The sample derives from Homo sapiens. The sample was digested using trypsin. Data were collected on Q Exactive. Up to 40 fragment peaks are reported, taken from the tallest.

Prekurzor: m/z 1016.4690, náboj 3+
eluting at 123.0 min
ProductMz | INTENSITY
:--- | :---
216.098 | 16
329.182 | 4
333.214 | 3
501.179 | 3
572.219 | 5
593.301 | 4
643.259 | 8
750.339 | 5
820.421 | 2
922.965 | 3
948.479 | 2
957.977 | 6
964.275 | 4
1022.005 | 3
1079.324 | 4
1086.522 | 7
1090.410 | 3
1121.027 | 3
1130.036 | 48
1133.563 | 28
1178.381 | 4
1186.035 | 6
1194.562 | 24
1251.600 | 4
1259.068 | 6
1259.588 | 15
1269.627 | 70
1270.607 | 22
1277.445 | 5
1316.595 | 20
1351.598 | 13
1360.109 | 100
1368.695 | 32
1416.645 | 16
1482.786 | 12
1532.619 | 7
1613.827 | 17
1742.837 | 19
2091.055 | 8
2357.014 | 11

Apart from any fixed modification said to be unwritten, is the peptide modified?
Yep: deamidation on Q24.

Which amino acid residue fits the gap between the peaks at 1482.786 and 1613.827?
A residue mass of 131.040, that of methionine (M), matches the observed gap of 131.041.

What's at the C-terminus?
That is lysine (K).

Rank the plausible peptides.
TNISDEESEQATEMLVHNAQNLMQ[Deamidated]SVK, probability 0.90

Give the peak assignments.
1360.109 y24++, 1130.036 y20++, 1133.563 y10, 1194.562 y21++, 1270.607 y11, 1316.595 y23++, 1742.837 y15, 1613.827 y14, 1416.645 y25++, 216.098 b2, 1351.598 y24-NH3++, 1482.786 y13, 643.259 b6-NH3, 1086.522 y19++, 957.977 y17++, 1259.068 y22++, 1186.035 y21-NH3++, 593.301 y5, 329.182 b3, 1022.005 y18++, 1121.027 y20-H2O++, 333.214 y3, 820.421 y7, 948.479 y8

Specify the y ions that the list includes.
y3, y5, y7, y8, y10, y11, y13, y14, y15, y17, y18, y19, y20, y21, y22, y23, y24 and y25.

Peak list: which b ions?
b2 and b3.

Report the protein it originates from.
Vinculin (VCL, P18206), residues 1077 to 1103.

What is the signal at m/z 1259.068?
Peak at m/z 1259.068, assigned y22++: the last 22 residues (EESEQATEMLVHNAQNLMQSVK), charge 2+.